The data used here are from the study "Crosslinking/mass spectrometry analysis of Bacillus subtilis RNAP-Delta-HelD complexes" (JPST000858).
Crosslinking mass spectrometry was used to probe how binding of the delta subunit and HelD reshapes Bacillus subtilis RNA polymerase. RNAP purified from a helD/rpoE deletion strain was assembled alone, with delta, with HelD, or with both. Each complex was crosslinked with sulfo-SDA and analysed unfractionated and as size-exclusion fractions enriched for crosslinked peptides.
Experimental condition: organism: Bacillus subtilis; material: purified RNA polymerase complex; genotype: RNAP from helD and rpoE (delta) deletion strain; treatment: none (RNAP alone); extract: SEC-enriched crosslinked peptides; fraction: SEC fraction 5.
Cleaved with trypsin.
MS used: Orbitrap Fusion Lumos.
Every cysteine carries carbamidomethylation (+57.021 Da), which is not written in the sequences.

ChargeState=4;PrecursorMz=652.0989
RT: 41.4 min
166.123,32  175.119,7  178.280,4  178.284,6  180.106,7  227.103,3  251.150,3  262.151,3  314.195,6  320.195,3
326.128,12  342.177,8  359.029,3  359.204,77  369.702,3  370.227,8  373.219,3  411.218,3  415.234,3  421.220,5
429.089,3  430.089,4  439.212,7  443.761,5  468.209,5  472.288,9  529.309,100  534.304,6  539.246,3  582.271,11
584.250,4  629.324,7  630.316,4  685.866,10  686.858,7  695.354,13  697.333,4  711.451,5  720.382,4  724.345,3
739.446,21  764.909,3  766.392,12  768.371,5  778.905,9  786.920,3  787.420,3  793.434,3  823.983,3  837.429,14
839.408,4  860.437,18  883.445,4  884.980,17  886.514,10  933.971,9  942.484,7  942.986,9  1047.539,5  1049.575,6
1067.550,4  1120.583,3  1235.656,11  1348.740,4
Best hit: FIQAVPHMSFVIGEDNVAFIKSR, probable
Molecular formula: C120H185N31O32S
Error: +5.5 ppm
Intensity explained: 14%
Order not shown by the fragments: F1-H7, M8-V11, G13-E14, D15-V17, A18-K21
Peaks accounted for:
ion	m/z
y1	175.119
y2	262.151
y3-NH3	373.219
b11^2+	629.324
b12^2+	685.866
b14^2+	778.905
b7	793.434
b17-H2O^2+	933.971
b17^2+	942.986
y9	1049.575
y11	1235.656
y12	1348.740